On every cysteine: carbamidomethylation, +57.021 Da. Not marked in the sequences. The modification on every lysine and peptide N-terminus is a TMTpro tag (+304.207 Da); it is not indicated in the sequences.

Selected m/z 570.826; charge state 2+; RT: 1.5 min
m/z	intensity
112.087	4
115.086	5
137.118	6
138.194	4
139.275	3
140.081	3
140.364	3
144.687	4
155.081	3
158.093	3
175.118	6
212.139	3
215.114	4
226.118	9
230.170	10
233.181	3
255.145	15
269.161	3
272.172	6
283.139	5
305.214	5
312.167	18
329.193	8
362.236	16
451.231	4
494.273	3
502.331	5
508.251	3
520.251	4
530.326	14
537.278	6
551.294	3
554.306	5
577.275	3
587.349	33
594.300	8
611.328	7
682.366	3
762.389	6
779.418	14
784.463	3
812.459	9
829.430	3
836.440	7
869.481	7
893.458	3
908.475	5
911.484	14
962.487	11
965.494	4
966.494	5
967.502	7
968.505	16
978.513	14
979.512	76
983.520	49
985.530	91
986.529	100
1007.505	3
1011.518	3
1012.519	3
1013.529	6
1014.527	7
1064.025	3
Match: GPAGPQGPR [near certain]
PTMs: only the fixed ones
Chemical formula: C43[13C]7H82N14[15N]2O14
Monoisotopic mass: 1139.6372 Da
Taxon: Homo sapiens
Measured neutral mass: 1139.637 Da
Order taken from the database: P5-Q6
Fragment assignments:
Imm-R-NH3	112.087
y_1-NH3	158.093
y_1	175.118
internal PAG	226.118
y_2-NH3	255.145
y_2	272.172
internal GPQ	283.139
whole tag	305.214
y_3-NH3	312.167
y_3	329.193
b_1	362.236
internal PAGPQ	451.231
a_3	502.331
internal PAGPQG	508.251
b_3	530.326
y_5-NH3	537.278
y_5	554.306
b_4	587.349
y_6-NH3	594.300
y_6	611.328
y_7	682.366
y_8-NH3	762.389
y_8	779.418
a_6	784.463
b_6	812.459
b_7	869.481

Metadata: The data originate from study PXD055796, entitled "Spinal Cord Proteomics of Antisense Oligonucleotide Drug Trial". Species of origin: Homo sapiens. Sample conditions: run type: fraction series; material: spinal cord tissue; extract: high-pH reversed-phase peptide fraction; fraction: 62. The protein sample was treated with trypsin for digestion. The instrument in this experiment was Orbitrap Astral; ions were fragmented by HCD.